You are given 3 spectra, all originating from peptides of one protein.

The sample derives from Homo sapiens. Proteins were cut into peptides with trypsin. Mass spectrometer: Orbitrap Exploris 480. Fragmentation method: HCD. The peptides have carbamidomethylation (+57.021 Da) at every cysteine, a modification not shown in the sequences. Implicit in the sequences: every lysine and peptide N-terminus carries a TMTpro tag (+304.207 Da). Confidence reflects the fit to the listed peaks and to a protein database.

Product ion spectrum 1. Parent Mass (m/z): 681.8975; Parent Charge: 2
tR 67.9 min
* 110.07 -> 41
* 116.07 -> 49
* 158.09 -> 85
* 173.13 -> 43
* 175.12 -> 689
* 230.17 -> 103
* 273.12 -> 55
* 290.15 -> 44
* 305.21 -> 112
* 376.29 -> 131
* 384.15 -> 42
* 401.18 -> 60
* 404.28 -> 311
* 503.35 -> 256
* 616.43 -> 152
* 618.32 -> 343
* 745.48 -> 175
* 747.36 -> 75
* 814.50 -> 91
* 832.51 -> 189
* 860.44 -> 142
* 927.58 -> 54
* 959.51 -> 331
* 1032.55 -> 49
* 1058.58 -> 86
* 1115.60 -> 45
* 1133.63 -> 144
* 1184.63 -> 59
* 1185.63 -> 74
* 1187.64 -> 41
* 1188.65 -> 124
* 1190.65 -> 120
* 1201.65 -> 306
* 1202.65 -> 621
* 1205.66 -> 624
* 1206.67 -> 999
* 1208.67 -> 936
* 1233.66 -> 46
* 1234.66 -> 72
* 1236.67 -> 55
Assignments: y1 at 175.12 | y2 at 290.15 | y5 at 618.32 | y6 at 747.36 | y7 at 860.44 | y8 at 959.51 | b1 at 404.28 | b2 at 503.35 | b3 at 616.43 | b4 at 745.48 | b5 at 832.51 | y1-NH3 at 158.09 | y2-NH3 at 273.12 | y3-NH3 at 401.18 | b5-H2O at 814.50 | b6-H2O at 927.58 | a1 at 376.29 | tag ion at 305.21
Rank 1: VVIESLQDR (0.99)

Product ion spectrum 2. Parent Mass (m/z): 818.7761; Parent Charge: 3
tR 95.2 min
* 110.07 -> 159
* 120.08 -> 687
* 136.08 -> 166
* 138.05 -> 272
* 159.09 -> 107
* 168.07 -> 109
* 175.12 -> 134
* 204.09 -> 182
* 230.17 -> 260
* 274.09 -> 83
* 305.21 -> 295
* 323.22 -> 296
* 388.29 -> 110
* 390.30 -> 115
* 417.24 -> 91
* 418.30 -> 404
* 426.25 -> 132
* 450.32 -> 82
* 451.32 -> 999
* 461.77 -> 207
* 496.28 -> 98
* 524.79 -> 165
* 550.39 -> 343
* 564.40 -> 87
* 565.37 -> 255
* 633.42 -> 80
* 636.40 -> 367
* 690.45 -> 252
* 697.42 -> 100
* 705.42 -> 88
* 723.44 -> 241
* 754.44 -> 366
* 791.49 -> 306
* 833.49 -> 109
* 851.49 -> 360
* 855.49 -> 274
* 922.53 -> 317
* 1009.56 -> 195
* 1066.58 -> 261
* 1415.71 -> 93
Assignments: y1 at 451.32 | y2 at 550.39 | y3 at 697.42 | y4 at 754.44 | y5 at 855.49 | b1 at 418.30 | b2 at 565.37 | b3 at 636.40 | b4 at 723.44 | b5 at 851.49 | b6 at 922.53 | b7 at 1009.56 | b8 at 1066.58 | b11 at 1415.71 | y3-CH4SO at 633.42 | y4-CH4SO at 690.45 | y5-CH4SO at 791.49 | b4-H2O at 705.42 | b5-H2O at 833.49 | a1 at 390.30 | imm(F) at 120.08 | tag ion at 305.21
Rank 1: IFASQASGFSDALTGM(ox)VK (0.99)

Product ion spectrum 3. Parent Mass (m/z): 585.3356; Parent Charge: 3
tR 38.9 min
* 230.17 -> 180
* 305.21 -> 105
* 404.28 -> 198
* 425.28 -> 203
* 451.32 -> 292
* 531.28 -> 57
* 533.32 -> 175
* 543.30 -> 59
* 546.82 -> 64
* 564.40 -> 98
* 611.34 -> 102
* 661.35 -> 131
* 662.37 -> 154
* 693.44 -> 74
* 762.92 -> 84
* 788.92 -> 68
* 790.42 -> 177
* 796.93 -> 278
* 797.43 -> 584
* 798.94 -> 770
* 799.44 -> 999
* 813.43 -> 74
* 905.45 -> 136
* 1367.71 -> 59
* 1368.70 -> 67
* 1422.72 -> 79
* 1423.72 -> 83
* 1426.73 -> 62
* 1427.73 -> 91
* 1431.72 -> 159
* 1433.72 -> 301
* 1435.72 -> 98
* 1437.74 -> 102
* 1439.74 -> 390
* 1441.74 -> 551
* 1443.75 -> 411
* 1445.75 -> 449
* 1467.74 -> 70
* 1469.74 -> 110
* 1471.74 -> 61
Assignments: y1 at 451.32 | y2 at 564.40 | y3 at 693.44 | y4 2+ at 425.28 | y6 2+ at 546.82 | y7 2+ at 611.34 | b1 at 404.28 | b2 at 533.32 | b3 at 662.37 | b4 at 790.42 | b5 at 905.45 | b6 2+ at 531.28 | tag ion at 305.21
Rank 1: VEEQDREIK (0.99)

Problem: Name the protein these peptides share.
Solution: Collagen alpha-1(XIV) chain (COL14A1, Q05707).